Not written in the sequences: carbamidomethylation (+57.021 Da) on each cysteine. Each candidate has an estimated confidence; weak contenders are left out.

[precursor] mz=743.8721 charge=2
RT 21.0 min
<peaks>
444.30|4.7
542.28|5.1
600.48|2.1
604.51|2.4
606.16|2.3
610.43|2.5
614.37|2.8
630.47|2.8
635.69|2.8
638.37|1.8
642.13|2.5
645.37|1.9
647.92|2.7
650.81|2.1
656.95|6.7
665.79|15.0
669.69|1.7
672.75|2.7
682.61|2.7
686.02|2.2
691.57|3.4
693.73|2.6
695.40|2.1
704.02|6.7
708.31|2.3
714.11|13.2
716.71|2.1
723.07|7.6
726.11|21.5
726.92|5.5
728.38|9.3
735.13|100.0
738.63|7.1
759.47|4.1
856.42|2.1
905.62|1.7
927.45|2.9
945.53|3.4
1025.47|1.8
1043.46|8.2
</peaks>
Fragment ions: 444.30: y(3) +RLR, 630.47: y(5) +AD, 759.47: y(6) +E, 945.53: y(8) +AD, 542.28: b(6), 728.38: b(8) +AD, 1043.46: b(11) +EAD, 856.42: y(7)-H2O, 927.45: y(8)-H2O, 1025.47: b(11)-H2O, 735.13: precursor-H2O++
First choice: AAARGDADEADRLR
How sure: 99%
Modified residues: none; Chemical formula: C58H99N23O23; Precursor mass error: +0.8 ppm; Intensity explained: 52%; Backbone bonds with an ion: 4 of 13; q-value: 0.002; Observed mass: 1485.730 Da; Order taken from the database: A1-D6, A7-D8, A10-D11, R12-R14

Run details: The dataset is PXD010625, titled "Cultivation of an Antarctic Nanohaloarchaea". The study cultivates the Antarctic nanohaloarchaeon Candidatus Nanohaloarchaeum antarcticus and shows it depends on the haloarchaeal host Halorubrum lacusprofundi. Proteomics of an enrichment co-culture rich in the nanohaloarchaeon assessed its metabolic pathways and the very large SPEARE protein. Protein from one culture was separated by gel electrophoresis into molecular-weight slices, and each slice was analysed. Sample details: run type: fraction series; organism: Candidatus Nanohaloarchaeum antarcticus with Halorubrum lacusprofundi (enrichment co-culture); material: cells (whole cell protein extract); extract: SDS-PAGE gel slice, in-gel trypsin digest; fraction: gel slice below 52 kDa. Digestion enzyme: trypsin. The experiment used Orbitrap Fusion Lumos as its mass spectrometer. Fragments were measured at unit resolution, so match them within 0.5 m/z.